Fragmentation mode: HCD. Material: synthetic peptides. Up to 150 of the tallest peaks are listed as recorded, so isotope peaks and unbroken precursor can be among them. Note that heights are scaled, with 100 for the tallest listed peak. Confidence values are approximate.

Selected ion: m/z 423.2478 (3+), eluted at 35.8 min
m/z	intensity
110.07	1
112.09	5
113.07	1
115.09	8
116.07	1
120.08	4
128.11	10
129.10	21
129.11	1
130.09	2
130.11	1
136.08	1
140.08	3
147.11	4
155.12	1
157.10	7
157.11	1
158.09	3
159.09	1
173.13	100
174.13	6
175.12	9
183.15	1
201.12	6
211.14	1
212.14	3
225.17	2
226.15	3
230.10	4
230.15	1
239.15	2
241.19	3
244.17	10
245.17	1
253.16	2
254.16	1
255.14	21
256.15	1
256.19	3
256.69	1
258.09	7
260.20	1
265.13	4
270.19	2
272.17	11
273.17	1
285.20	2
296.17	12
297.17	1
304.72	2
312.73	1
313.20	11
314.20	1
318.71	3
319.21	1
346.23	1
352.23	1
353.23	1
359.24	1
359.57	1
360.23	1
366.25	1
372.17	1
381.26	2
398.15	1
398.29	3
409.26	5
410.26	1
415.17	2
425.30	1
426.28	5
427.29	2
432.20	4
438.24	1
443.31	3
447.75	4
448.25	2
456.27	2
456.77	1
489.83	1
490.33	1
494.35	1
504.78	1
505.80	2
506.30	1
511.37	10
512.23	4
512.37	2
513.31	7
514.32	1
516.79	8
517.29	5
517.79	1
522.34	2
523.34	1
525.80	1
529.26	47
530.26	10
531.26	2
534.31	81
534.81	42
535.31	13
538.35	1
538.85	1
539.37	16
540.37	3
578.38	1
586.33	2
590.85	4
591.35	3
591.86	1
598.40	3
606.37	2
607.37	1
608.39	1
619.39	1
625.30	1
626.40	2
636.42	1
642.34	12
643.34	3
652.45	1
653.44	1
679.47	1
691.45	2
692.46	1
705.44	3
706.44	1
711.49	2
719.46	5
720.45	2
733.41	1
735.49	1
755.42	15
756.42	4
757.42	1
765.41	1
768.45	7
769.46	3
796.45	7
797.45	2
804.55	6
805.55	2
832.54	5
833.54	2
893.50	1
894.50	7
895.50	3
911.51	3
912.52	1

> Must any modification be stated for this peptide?
Yes, the peptide is modified: carbamidomethylation on C9.

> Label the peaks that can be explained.
112.09 Imm-R-NH3
129.10 int(GV-CO)
129.11 Imm-R
130.11 int(GV-CO) M+1
157.10 int(GV)
157.11 y1-H2O
158.09 y1-NH3
173.13 a2
174.13 a2 M+1
175.12 y1
183.15 int(LP-CO)
201.12 b2
211.14 int(LP)
230.10 int(PC[Carbamidomethyl]-CO)
230.15 a3
255.14 y2-NH3
256.15 y2-NH3 M+1
258.09 int(PC[Carbamidomethyl])
265.13 y4^2
272.17 y2
273.17 y2 M+1
313.20 int(GVR)
314.20 int(GVR) M+1
415.17 y3-NH3
426.28 int(IGVR)
427.29 int(IGVR) M+1
432.20 y3
447.75 y7-NH3^2
448.25 y7-NH3^2 M+1
456.27 y7^2
456.77 y7^2 M+1
505.80 y8^2
506.30 y8^2 M+1
512.23 y4-NH3
513.31 b5
514.32 b5 M+1
525.80 y9-NH3^2
529.26 y4
530.26 y4 M+1
531.26 y4 M+2
534.31 y9^2
534.81 y9^2 M+1
535.31 y9^2 M+2
590.85 y10^2
591.35 y10^2 M+1
591.86 y10^2 M+2
598.40 a6
608.39 b6-H2O
626.40 b6
642.34 y5
643.34 y5 M+1
755.42 y6
756.42 y6 M+1
757.42 y6 M+2
894.50 y7-NH3
895.50 y7-NH3 M+1

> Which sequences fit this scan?
SIGVRLLPC[Carbamidomethyl]PR, probability 99%

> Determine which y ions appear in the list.
y1, y2, y3, y4, y5, y6, y7, y8, y9 and y10.

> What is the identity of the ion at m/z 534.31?
Peak at m/z 534.31, assigned y9^2: the last 9 residues (GVRLLPCPR), charge 2+.